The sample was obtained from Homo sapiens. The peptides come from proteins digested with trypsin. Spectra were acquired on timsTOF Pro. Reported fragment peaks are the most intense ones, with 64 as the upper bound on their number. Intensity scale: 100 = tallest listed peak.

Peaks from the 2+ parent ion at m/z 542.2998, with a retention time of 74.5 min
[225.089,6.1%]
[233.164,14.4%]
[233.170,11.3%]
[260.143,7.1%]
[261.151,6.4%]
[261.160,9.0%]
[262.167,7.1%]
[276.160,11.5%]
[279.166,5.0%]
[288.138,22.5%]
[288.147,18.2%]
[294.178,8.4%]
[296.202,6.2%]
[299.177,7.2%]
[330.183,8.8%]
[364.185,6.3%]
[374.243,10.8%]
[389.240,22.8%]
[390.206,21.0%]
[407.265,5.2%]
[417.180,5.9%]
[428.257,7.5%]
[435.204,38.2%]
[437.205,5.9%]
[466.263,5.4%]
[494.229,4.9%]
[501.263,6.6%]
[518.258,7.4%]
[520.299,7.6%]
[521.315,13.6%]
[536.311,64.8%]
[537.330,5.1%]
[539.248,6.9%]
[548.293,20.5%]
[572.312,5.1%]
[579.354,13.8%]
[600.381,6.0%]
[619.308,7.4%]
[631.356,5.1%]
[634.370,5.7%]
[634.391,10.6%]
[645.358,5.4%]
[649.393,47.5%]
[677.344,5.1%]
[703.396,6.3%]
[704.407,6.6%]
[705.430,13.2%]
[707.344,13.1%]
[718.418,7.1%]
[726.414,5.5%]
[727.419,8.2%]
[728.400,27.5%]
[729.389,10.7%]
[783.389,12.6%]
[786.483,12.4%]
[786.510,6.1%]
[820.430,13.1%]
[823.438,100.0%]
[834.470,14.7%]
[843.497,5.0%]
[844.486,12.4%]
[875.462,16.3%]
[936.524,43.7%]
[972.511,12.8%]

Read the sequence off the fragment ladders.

Taking the precursor at m/z 542.2998 with its charge of 2+, we get a neutral mass of 1082.585 Da.

For the y series, read from the C-terminus and start from water plus a proton (19.018):
y2 276.160: +257.142 = a gap that fits E + K, or R + T (order open)
y3 389.240: +113.080 = L/I
y4 536.311: +147.071 = F
y5 649.393: +113.082 = L/I
y6 823.438: +174.045 = C(+71.04)
y7 936.524: +113.086 = L/I
Final y -> MH+: 147.07 = F

b series, read from the N-terminus, starting from a proton (1.007):
b2 261.160: +260.153 = a gap that fits F + L/I (order open)
b3 435.204: +174.044 = C(+71.04)
b4 548.293: +113.089 = L/I

What the steps support is FLC(pam)LFL[257.142 Da]; they leave the rest open. Each L may be isoleucine.

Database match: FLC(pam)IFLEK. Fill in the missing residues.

257.142 = EK (calculated 257.138)
Calculated mass 1082.583 Da; observed 1082.585 Da.

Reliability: 0.99
Assigned peaks:
a2: 233.164
y4-NH3^2: 260.143
b2: 261.160
y2: 276.160
internal LC(pam): 288.138
internal IFL: 374.243
y3: 389.240
internal FLE: 390.206
b3: 435.204
a4: 520.299
y4: 536.311
b4: 548.293
y5: 649.393
b5-H2O: 677.344
y6: 823.438
y7: 936.524